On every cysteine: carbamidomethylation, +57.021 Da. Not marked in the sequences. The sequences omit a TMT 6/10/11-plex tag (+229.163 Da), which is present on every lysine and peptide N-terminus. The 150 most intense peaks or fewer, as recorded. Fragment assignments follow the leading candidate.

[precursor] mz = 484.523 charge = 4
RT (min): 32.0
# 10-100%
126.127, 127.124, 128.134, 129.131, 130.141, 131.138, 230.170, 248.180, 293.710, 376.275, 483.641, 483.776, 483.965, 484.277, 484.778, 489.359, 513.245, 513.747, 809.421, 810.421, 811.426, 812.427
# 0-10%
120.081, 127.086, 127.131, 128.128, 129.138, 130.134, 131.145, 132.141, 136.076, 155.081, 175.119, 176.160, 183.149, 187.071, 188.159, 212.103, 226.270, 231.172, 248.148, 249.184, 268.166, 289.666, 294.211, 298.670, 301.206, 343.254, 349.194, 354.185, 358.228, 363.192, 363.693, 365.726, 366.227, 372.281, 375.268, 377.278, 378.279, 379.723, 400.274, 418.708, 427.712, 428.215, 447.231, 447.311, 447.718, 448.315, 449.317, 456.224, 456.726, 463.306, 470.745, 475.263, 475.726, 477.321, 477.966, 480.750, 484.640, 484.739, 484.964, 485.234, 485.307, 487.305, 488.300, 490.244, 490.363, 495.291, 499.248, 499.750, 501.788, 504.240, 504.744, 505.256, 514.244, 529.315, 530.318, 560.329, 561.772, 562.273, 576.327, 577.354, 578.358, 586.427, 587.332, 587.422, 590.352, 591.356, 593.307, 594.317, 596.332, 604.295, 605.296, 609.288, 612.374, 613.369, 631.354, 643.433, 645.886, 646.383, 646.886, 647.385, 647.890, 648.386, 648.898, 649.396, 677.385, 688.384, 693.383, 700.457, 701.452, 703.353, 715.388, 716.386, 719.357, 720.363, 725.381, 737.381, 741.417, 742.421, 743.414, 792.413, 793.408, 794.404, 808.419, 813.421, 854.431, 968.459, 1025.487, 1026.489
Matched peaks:
376.275 y1
489.359 y2
293.710 y3^2+
643.433 y4
700.457 y5
358.228 b1
495.291 b2
248.148 b2^2+
596.332 b3
298.670 b3^2+
725.381 b4
363.192 b4^2+
854.431 b5
427.712 b5^2+
456.224 b6^2+
968.459 b7
1025.487 b8
513.245 b8^2+
561.772 b9^2+
289.666 b3-H2O^2+
354.185 b4-H2O^2+
418.708 b5-H2O^2+
447.718 b6-NH3^2+
475.726 b7-H2O^2+
504.240 b8-H2O^2+
127.086 internal GP-CO
155.081 internal GP
187.071 internal EG
212.103 internal GGP
268.166 internal GPL
230.170 cleaved tag
126.127 tag reporter
127.124 tag reporter
127.131 tag reporter
128.128 tag reporter
128.134 tag reporter
129.131 tag reporter
129.138 tag reporter
130.134 tag reporter
130.141 tag reporter
131.138 tag reporter
131.145 tag reporter
132.141 tag reporter iso1
231.172 cleaved tag iso1
294.211 y3^2+ iso1
363.693 b4^2+ iso1
377.278 y1 iso1
378.279 y1 iso2
428.215 b5^2+ iso1
456.726 b6^2+ iso1
490.363 y2 iso1
504.744 b8-H2O^2+ iso1
513.747 b8^2+ iso1
514.244 b8^2+ iso2
562.273 b9^2+ iso1
1026.489 b8 iso1
Candidate sequences:
1. QHTEEGGGPLGGPLK - 99%
PTMs: only the fixed ones | Calculated monoisotopic mass: 1934.0627 Da | Backbone bonds with an ion: 14 of 14 | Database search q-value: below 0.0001 | Protein's organism: Homo sapiens

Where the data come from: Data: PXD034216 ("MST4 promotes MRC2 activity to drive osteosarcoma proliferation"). The specimen is from Homo sapiens. The sample: strain: SaOS-2; material: osteosarcoma cells; tmt mix: MST4 overexpression and empty vector control, three replicates each. The peptides result from digestion with trypsin. Fragmentation by HCD; spectra measured on Orbitrap Fusion.